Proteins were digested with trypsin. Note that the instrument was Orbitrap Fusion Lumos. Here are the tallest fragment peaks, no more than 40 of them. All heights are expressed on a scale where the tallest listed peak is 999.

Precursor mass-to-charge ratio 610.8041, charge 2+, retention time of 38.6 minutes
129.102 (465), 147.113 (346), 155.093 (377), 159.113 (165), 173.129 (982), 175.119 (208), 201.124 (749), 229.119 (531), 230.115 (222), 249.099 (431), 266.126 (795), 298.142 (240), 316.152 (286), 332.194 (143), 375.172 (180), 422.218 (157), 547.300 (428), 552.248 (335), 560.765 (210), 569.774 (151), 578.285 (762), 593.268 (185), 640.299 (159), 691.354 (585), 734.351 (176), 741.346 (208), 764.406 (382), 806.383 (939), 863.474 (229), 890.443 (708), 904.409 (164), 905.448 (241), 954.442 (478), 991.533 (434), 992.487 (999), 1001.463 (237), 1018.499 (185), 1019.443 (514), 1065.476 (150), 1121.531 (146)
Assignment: VESVDGSPGAFR - 99%
Mods: none; Chemical formula: C52H81N15O19; Error: +8.5 ppm; Bonds covered: 7 of 11; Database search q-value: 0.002; Precursor neutral mass: 1219.594 Da; Peptide ends: one end was not made by the enzyme; Order not shown by the fragments: G6-S7, P8-F11
Peak labels:
129.102 465 ?
147.113 346 ?
155.093 377 ?
159.113 165 ?
173.129 982 ?
175.119 208 y1
201.124 749 a2
229.119 531 b2
230.115 222 ?
249.099 431 ?
266.126 795 ?
298.142 240 b3-H2O
316.152 286 b3
332.194 143 ?
375.172 180 ?
422.218 157 ?
547.300 428 y5
552.248 335 ?
560.765 210 ?
569.774 151 ?
578.285 762 ?
593.268 185 ?
640.299 159 ?
691.354 585 y7
734.351 176 ?
741.346 208 ?
764.406 382 ?
806.383 939 y8
863.474 229 ?
890.443 708 ?
904.409 164 ?
905.448 241 y9
954.442 478 ?
991.533 434 ?
992.487 999 y10
1001.463 237 ?
1018.499 185 ?
1019.443 514 ?
1065.476 150 ?
1121.531 146 y11